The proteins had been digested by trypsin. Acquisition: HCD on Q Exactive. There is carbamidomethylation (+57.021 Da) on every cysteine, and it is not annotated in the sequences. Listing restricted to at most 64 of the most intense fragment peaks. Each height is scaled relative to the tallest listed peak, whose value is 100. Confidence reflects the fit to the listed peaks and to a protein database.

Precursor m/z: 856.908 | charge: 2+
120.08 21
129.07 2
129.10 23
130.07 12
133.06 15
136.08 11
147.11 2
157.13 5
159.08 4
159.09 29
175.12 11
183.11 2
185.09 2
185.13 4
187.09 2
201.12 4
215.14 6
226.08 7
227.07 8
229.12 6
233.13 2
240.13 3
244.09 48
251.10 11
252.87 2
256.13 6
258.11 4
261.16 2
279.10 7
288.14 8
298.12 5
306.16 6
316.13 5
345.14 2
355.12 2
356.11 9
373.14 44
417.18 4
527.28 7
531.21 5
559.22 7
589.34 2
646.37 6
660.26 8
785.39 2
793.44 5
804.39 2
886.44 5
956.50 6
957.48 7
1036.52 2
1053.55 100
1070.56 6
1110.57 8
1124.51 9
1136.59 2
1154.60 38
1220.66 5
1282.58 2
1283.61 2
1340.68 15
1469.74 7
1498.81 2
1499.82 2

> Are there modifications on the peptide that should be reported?
No modifications to list.

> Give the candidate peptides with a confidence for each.
DQEWTPYFNLLMR
Posterior probability: 99%

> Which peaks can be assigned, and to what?
120.08 [F immonium] | 136.08 [Y immonium] | 159.09 [W immonium] | 175.12 [y1] | 226.08 [b2-18] | 227.07 [b2-17] | 244.09 [b2] | 258.11 [int. QE] | 288.14 [int. WT] | 298.12 [int. EW-18] | 306.16 [y2] | 316.13 [int. EW] | 345.14 [a3] | 355.12 [b3-18] | 356.11 [b3-17] | 373.14 [b3] | 417.18 [int. EWT] | 527.28 [y8(2+)] | 559.22 [b4] | 646.37 [y5] | 660.26 [b5] | 793.44 [y6] | 956.50 [y7] | 1036.52 [y8-17] | 1053.55 [y8] | 1136.59 [y9-18] | 1154.60 [y9] | 1340.68 [y10]

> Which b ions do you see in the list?
b2, b3, b4 and b5.